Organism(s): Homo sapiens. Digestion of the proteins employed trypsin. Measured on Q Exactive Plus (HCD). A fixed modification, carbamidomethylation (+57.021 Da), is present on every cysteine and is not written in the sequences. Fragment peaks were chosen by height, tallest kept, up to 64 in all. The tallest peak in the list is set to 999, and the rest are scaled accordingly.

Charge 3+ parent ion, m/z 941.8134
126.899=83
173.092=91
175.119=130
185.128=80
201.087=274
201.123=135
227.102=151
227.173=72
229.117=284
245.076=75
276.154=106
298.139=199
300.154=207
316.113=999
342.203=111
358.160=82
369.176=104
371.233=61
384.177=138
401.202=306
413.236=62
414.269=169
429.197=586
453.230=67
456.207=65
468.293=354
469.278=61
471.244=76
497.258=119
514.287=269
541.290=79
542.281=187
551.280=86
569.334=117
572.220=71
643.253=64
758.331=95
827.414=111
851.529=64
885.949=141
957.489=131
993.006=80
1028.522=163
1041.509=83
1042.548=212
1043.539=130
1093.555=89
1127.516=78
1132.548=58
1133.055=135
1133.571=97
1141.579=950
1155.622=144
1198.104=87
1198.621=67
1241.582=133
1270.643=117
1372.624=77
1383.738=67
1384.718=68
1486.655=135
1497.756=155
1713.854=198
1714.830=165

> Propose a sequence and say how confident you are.
1) AEDLLPEAASLSENLDISKEETPPVR, near certain, 99%

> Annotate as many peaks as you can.
ion	m/z
a2+	173.092
y1+	175.119
b2+	201.087
int(SL)	201.123
int(PE)	227.102
int(LL)	227.173
int(DL)	229.117
int(ED)	245.076
int(PEA)	298.139
b3+	316.113
int(DLL)	342.203
int(EDL)	358.160
int(PEAA)	369.176
y3+	371.233
a4+	401.202
b4+	429.197
int(PEAAS)	456.207
y4+	468.293
int(EDLL)	471.244
a5+	514.287
b5+	542.281
y5+	569.334
y7+	827.414
y17++	957.489
y18++	993.006
y19++	1028.522
y9+	1042.548
y21-H2O++	1132.548
y21-NH3++	1133.055
y21++	1141.579
y10+	1155.622
y22++	1198.104
y11+	1270.643
y12+	1383.738
y13+	1497.756
y15+	1713.854

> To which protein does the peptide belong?
Bridge-like lipid transfer protein family member 3B (BLTP3B, A0JNW5), residues 1049 to 1074.